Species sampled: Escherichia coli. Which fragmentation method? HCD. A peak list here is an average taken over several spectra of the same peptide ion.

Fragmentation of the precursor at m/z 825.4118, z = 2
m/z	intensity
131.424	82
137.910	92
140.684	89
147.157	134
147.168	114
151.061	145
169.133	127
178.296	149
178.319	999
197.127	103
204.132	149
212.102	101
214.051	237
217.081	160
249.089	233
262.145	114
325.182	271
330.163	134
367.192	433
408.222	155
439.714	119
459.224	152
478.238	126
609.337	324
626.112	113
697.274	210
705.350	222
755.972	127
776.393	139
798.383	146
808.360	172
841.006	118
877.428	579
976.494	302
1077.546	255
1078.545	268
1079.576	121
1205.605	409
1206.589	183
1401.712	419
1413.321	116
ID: TM(+15.99)PVQTVTATTPSGSR [99%]
Mods: oxidation on M2
Source protein: Protein TraV (traV, P41069)
Interpreted peaks:
b2: 249.089
y2: 262.145
internal PVQ: 325.182
y7: 705.350
y8: 776.393
y9: 877.428
y10: 976.494
y11: 1077.546
y11 13C: 1078.545
y12: 1205.605
y12 13C: 1206.589
y14: 1401.712